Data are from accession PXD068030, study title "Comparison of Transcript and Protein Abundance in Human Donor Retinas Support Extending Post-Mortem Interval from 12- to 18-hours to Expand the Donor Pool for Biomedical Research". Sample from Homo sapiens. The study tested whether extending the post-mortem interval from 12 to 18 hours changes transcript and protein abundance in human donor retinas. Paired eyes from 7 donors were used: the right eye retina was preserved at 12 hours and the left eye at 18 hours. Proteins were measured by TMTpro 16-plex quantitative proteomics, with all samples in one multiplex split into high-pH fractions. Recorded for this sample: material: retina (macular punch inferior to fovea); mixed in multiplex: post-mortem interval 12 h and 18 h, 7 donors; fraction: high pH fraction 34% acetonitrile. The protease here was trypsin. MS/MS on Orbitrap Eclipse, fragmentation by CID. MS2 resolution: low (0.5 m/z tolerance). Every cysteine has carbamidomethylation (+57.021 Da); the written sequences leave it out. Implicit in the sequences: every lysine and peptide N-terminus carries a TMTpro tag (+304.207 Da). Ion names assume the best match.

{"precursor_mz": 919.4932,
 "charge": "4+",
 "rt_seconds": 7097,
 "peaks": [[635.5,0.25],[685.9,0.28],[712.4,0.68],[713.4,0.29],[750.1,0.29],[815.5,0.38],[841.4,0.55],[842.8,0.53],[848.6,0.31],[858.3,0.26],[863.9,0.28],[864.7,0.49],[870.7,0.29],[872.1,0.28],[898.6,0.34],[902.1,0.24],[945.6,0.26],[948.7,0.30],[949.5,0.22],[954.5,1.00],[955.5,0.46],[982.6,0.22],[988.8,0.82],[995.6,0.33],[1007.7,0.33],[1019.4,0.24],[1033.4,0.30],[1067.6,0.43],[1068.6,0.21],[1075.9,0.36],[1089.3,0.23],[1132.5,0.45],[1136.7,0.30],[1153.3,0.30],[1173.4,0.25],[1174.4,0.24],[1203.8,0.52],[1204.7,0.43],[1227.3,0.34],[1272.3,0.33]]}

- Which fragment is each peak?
  635.5  b9 2+
685.9  b10 2+
712.4  y7
713.4  y7 isotope
750.1  b11 2+
815.5  b12 2+
841.4  y8
848.6  y23 3+
872.1  b13 2+ or y16-H2O 2+
945.6  b23 3+
954.5  y9
955.5  y9 isotope
988.8  b24 3+
995.6  y27 3+
1007.7  b16 2+
1019.4  b7
1067.6  y10
1068.6  y10 isotope
1089.3  y20 2+
1132.5  b8
1153.3  y21 2+
1203.8  y22 2+
1204.7  y11
1227.3  b20-H2O 2+
1272.3  y23 2+

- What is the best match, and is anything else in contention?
  EGISQEALHTQMLTAVQEISHLIEPLANAAR
Confidence: 99%